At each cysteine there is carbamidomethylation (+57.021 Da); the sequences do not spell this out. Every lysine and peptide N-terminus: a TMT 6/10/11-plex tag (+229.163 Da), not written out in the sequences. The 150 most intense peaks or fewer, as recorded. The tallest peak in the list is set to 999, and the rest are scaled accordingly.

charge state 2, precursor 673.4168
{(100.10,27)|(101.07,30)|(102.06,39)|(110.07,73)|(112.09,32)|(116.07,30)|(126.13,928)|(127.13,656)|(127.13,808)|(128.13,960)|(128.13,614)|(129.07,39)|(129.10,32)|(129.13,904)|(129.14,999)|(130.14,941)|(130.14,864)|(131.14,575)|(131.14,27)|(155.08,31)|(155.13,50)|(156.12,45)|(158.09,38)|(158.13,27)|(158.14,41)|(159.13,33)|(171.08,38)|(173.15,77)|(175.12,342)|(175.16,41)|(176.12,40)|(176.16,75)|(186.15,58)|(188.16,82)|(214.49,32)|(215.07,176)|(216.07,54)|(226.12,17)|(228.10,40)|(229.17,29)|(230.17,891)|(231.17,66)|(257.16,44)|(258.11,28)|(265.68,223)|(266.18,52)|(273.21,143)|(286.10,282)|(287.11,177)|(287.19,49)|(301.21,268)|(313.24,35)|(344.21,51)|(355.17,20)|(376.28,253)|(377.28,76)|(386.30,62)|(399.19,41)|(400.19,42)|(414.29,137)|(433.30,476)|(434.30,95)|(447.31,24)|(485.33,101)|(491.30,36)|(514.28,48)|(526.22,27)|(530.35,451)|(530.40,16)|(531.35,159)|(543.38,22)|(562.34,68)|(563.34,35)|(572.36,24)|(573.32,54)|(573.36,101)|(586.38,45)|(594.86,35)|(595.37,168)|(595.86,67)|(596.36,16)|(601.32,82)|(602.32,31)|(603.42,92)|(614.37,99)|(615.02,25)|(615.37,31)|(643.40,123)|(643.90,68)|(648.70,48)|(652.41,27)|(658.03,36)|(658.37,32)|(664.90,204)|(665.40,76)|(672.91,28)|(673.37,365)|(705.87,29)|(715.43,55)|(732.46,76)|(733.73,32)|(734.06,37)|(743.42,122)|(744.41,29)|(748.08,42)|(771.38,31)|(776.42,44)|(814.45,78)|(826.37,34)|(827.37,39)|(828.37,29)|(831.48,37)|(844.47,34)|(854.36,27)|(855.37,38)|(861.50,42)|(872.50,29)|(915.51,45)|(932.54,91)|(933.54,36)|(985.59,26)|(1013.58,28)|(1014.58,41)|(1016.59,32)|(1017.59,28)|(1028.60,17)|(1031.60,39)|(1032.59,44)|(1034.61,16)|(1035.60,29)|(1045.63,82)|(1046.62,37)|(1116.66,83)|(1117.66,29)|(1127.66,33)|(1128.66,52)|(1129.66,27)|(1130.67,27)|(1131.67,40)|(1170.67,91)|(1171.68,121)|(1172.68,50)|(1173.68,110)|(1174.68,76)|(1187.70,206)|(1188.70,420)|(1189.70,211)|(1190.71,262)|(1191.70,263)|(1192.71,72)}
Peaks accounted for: 175.12 (y1), 603.42 (y3), 732.46 (y4), 861.50 (y5), 932.54 (y6), 1045.63 (y7), 301.21 (b1), 414.29 (b2), 485.33 (b3), 614.37 (b4), 743.42 (b5), 814.45 (b6), 158.09 (y1-NH3), 586.38 (y3-NH3), 715.43 (y4-NH3), 844.47 (y5-NH3), 915.51 (y6-NH3), 1028.60 (y7-NH3), 596.36 (b4-H2O), 273.21 (a1), 386.30 (a2), 664.90 (parent-NH3++), 102.06 (imm(E)), 112.09 (imm(R-NH3)), 230.17 (intact tag), 126.13 (reporter), 127.13 (reporter), 127.13 (reporter), 128.13 (reporter), 128.13 (reporter), 129.13 (reporter), 129.14 (reporter), 130.14 (reporter), 130.14 (reporter), 131.14 (reporter), 131.14 (reporter), 176.12 (y1 iso1), 231.17 (intact tag iso1), 615.37 (b4 iso1), 665.40 (parent-NH3++ iso1), 933.54 (y6 iso1), 1046.62 (y7 iso1)
Shortlist:
1. ALAEEAKR	99%
Elemental formula: C53[13C]8H106N14[15N]2O17; Calculated mass: 1344.8131 Da; Matched intensity: 59%; Backbone bonds with an ion: 7 of 7; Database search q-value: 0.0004; Taxon: Mus musculus; Precursor neutral mass: 1344.819 Da

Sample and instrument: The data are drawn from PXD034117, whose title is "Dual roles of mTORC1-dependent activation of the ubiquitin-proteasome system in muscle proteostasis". Taxonomy: Mus musculus. Peptides were produced with trypsin as the protease. Measurements were performed with Q Exactive HF as the instrument.